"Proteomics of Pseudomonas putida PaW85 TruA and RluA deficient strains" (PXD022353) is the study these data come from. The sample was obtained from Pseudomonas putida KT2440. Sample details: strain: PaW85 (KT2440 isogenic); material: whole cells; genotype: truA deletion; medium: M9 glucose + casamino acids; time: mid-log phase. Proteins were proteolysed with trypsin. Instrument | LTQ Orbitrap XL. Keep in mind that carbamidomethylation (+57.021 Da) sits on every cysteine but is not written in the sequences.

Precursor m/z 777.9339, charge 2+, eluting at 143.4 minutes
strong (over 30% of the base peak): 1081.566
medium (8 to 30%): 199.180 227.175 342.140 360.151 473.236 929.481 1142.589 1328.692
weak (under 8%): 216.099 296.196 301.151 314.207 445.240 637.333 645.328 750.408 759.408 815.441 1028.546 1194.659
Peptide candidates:
#1 IISVNVNGIQAAAER (99%)
Modified residues: none | Chemical formula: C66H115N21O22 | Theoretical neutral mass: 1553.8526 Da | Error: +0.4 ppm | Bond coverage: 7 of 14 | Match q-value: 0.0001 | From protein: Catabolite repression control protein (PP_5292, Q88C91) | Taxon: Pseudomonas putida | Measured neutral mass: 1553.853 Da
Peak assignments: a2 = 199.18, b2 = 227.18, b3-H2O = 296.20, internal SVN = 301.15, b3 = 314.21, y6 = 645.33, y8 = 815.44, y9 = 929.48, y10 = 1028.55, y11 = 1142.59, y13 = 1328.69
Looks chimeric with: SGSQLPYAITTPYR, 2+, precursor 777.40. Ions: b4 = 360.15, b5 = 473.24, y5 = 637.33, y6 = 750.41, y9 = 1081.57